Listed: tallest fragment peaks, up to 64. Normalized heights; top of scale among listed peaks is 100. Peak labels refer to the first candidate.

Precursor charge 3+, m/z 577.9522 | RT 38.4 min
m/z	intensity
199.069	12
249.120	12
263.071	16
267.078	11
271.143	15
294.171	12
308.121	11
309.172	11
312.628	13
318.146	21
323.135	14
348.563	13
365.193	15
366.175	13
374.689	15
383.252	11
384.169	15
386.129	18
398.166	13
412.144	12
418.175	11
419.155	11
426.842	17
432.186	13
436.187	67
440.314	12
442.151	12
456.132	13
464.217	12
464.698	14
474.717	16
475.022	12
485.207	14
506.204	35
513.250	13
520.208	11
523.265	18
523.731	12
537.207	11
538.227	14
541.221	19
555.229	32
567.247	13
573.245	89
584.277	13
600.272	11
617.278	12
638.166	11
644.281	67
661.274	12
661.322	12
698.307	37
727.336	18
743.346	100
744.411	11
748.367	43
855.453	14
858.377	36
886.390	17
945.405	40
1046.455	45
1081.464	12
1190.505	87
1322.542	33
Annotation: {"436.187": "y3", "573.245": "y4", "644.281": "y5", "743.346": "y6", "858.377": "y7", "945.405": "y8", "1046.455": "y9", "523.731": "y9++", "567.247": "y10++", "1190.505": "y11", "661.274": "y12++", "418.175": "y3-H2O", "419.155": "y3-NH3", "555.229": "y4-H2O", "464.698": "y8-NH3++"}
Putative peptide: VVVLMGSTSDVAHC[Carbamidomethyl]EK
Assignment confidence: 99%
Alternative assignments: none close
Modifications: carbamidomethylation on C14; Elemental formula: C72H122N20O25S2; Explained intensity: 46%; Bond coverage: 10 of 15; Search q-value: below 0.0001; Stretches of unproven order: V1-L4, C14-K16

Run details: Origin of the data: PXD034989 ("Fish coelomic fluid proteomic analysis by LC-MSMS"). Digestion enzyme: trypsin. The instrument was timsTOF Pro.